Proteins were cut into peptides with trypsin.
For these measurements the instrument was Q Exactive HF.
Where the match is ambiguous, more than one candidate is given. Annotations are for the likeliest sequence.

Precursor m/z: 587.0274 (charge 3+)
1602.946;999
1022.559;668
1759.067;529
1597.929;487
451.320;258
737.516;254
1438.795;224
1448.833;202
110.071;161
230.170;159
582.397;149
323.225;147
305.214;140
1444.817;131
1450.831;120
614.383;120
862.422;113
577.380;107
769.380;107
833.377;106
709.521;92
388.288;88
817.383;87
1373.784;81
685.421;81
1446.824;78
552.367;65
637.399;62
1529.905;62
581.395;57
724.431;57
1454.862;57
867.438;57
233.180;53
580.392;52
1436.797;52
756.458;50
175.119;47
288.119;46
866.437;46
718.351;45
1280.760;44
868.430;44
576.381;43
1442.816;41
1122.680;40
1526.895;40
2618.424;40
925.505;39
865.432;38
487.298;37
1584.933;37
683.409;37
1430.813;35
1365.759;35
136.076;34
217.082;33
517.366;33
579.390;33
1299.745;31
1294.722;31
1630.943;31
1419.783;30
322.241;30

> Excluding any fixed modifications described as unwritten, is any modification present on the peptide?
Yes, list a TMTpro tag on the N-terminus, a TMTpro tag on K1 and a TMTpro tag on K8.

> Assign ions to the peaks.
451.320: y1 +K[+304.2071]
637.399: y2 +W
724.431: y3 +S
925.505: y6 +GGS
1022.559: y7 +P
737.516: b1 +[+304.2071]-K[+304.2071]
1122.680: b6
709.521: a1
1759.067: precursor
305.214: cleaved tag

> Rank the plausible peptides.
{"[+304.2071]-K[+304.2071]PGGSSWK[+304.2071]": "firm"}

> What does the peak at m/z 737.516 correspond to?
Peak m/z 737.516 -> b1: the first residue (K), charge 1+.